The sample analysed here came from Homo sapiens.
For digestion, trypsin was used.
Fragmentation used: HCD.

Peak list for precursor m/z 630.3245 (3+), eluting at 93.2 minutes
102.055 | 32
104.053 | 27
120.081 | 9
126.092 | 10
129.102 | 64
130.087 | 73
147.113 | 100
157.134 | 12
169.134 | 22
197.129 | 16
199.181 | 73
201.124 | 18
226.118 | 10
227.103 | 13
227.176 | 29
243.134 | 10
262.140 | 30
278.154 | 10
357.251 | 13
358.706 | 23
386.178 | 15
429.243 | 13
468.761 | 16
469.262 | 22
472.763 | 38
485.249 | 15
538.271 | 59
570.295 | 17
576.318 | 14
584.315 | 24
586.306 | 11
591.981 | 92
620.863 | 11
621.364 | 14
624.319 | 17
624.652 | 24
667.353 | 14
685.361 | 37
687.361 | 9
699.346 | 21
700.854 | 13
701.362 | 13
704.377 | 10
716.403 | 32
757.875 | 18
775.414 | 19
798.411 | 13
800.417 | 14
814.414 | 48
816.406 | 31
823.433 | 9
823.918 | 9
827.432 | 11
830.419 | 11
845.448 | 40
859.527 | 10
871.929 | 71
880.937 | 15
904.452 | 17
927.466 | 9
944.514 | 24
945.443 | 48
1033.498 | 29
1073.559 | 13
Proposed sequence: DNRVVTMEVEARNLDK (confidence 0.99)
Modifications: none
Formula: C77H133N25O28S
Theoretical neutral mass: 1887.9473 Da
Precursor error: +2.3 ppm
Bond coverage: 13 of 15
Neutral mass: 1887.952 Da
Stretches of unproven order: N2-R3, A11-R12
What each peak is:
102.055 | 32 (immonium E)
104.053 | 27 (immonium M)
120.081 | 9 (?)
126.092 | 10 (?)
129.102 | 64 (y1-H2O)
130.087 | 73 (y1-NH3)
147.113 | 100 (y1)
157.134 | 12 (?)
169.134 | 22 (?)
197.129 | 16 (?)
199.181 | 73 (?)
201.124 | 18 (internal-VT)
226.118 | 10 (?)
227.103 | 13 (?)
227.176 | 29 (?)
243.134 | 10 (?)
262.140 | 30 (y2)
278.154 | 10 (?)
357.251 | 13 (?)
358.706 | 23 (y6^2+)
386.178 | 15 (b3)
429.243 | 13 (?)
468.761 | 16 (?)
469.262 | 22 (?)
472.763 | 38 (y8^2+)
485.249 | 15 (b4)
538.271 | 59 (?)
570.295 | 17 (?)
576.318 | 14 (?)
584.315 | 24 (b5)
586.306 | 11 (?)
591.981 | 92 (y15^3+)
620.863 | 11 (?)
621.364 | 14 (?)
624.319 | 17 (p-H2O^3+)
624.652 | 24 (p-NH3^3+)
667.353 | 14 (b6-H2O)
685.361 | 37 (b6)
687.361 | 9 (?)
699.346 | 21 (?)
700.854 | 13 (b12^2+)
701.362 | 13 (b12^2+ isotope)
704.377 | 10 (?)
716.403 | 32 (y6)
757.875 | 18 (b13^2+)
775.414 | 19 (?)
798.411 | 13 (?)
800.417 | 14 (?)
814.414 | 48 (b14^2+)
816.406 | 31 (b7)
823.433 | 9 (?)
823.918 | 9 (?)
827.432 | 11 (y7-H2O)
830.419 | 11 (?)
845.448 | 40 (y7)
859.527 | 10 (?)
871.929 | 71 (b15^2+)
880.937 | 15 (?)
904.452 | 17 (?)
927.466 | 9 (?)
944.514 | 24 (y8)
945.443 | 48 (b8)
1033.498 | 29 (?)
1073.559 | 13 (y9)
Another precursor seems to contribute: LLEEAQANIMK (2+), giving b2 (227.176) | y2 (278.154) | y5 (576.318) | y6 (704.377) | y7 (775.414) | y8 (904.452) | y9 (1033.498)